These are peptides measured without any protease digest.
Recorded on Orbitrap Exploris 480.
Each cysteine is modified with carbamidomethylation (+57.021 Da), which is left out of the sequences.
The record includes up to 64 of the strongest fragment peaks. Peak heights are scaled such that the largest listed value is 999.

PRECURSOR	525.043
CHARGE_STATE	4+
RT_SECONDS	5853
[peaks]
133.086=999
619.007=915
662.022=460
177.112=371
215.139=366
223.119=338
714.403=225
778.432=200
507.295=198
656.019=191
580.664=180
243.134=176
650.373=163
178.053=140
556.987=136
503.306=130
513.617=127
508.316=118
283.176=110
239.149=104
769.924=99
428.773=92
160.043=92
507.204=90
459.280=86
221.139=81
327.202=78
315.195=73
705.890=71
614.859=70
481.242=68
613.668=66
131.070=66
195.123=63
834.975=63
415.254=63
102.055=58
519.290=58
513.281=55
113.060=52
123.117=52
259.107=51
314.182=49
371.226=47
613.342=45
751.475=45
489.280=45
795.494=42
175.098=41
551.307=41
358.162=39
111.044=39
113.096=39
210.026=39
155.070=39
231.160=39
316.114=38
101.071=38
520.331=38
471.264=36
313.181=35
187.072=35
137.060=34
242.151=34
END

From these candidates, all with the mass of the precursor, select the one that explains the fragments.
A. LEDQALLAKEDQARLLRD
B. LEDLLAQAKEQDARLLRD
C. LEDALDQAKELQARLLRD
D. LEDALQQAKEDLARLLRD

D, which is LEDALQQAKEDLARLLRD. The counts of b and y ions that match are 6 for A, 5 for B, 9 for C and 13 for D.

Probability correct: 90%
Peaks accounted for: 619.007 y16³⁺, 662.022 y17³⁺, 215.139 a2, 714.403 y12²⁺, 778.432 y13²⁺, 580.664 y15³⁺, 243.134 b2, 650.373 y11²⁺, 556.987 y14³⁺, 769.924 y13-NH3²⁺, 428.773 y7²⁺, 705.890 y12-NH3²⁺, 614.859 y10²⁺, 834.975 y14²⁺, 102.055 immonium E, 519.290 y13³⁺, 358.162 b3, 316.114 int. EDA, 101.071 immonium Q, 187.072 int. DA, 242.151 int. LQ